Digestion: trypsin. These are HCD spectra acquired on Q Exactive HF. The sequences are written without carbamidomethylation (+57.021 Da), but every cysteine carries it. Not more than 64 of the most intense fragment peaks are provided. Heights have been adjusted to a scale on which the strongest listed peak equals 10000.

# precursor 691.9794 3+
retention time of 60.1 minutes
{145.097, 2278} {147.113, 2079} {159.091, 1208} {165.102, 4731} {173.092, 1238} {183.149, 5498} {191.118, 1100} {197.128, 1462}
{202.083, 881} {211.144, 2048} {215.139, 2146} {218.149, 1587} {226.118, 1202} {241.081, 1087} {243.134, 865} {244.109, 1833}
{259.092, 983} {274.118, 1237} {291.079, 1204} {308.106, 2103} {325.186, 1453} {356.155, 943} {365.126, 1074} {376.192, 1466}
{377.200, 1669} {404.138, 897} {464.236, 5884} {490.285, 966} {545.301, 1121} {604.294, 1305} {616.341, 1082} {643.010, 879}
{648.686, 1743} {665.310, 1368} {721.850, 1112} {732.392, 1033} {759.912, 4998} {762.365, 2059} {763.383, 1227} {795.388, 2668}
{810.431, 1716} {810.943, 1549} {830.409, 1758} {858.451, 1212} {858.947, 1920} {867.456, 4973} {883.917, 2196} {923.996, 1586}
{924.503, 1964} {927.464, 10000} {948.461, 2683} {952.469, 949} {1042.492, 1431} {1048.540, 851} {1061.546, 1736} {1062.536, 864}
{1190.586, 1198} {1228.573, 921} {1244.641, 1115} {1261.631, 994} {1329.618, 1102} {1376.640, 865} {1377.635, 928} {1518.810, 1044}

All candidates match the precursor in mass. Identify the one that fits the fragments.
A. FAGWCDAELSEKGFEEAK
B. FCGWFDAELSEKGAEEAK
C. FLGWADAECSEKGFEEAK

Option: B; peptide: FCGWFDAELSEKGAEEAK. Matches among the b and y ions: 2 for A, 13 for B and 2 for C.

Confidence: 99%
Peak assignments:
mz,ion
948.46,y9+
883.92,y16++
308.11,b2+
147.11,y1+
762.37,y14++
1061.55,y10+
218.15,y2+
604.29,y6+
159.09,imm(W)
1190.59,y11+
365.13,b3+
732.39,y7+
1261.63,y12+
1377.64,y13+ isotope
1376.64,y13+
Probable co-eluting peptide: TANSIFLTWDPPKNDGGSR, charge 3, m/z 692.68; its peaks: b2+ 173.09, y4+ 376.19, y8+ 830.41, y9+ 927.46, y10+ 1042.49, y11+ 1228.57, y12+ 1329.62